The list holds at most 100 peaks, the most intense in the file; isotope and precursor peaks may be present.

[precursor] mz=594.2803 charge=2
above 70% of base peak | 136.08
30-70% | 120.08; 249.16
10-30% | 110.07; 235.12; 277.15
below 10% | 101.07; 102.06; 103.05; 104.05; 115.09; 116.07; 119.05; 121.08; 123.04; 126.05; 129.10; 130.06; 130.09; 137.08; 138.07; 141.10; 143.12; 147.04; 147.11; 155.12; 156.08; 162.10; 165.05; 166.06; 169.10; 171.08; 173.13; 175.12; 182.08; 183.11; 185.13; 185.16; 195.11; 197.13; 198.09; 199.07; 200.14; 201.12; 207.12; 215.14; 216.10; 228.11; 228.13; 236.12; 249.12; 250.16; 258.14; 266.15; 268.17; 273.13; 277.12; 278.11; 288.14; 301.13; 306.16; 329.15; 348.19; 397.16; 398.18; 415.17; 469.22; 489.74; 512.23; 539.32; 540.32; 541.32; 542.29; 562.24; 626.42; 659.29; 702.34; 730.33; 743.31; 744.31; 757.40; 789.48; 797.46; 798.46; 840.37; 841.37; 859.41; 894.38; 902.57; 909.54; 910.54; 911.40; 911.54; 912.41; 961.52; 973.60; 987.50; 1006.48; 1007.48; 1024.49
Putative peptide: YLAPHYNFY [moderate]
Peaks accounted for:
182.08: y1
329.15: y2
743.31: y5
840.37: y6
911.40: y7
1024.49: y8
277.15: b2
348.19: b3
859.41: b7
1006.48: b8
894.38: y7-NH3
249.16: a2
141.10: internal-AP-CO
169.10: internal-AP
185.13: internal-LA
207.12: internal-PH-CO
235.12: internal-PH
273.13: internal-HY-CO
278.11: internal-YN
301.13: internal-HY
306.16: internal-APH
398.18: internal-PHY
415.17: internal-HYN
469.22: internal-APHY
512.23: internal-PHYN
562.24: internal-HYNF
659.29: internal-PHYNF
110.07: imm H
120.08: imm F
136.08: imm Y
121.08: imm F+i
137.08: imm Y+i
236.12: internal-PH+i
250.16: a2+i
744.31: y5+i
841.37: y6+i
912.41: y7+i
1007.48: b8+i

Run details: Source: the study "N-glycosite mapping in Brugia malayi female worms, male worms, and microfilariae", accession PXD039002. Organism(s): Brugia malayi. The sample: material: microfilariae; time: microfilariae; treatment: PNGase F deglycosylation in 18O water; extract: total tryptic peptides (no enrichment). Enzymatic digestion was performed using trypsin. Spectra from Q Exactive, fragmentation method HCD.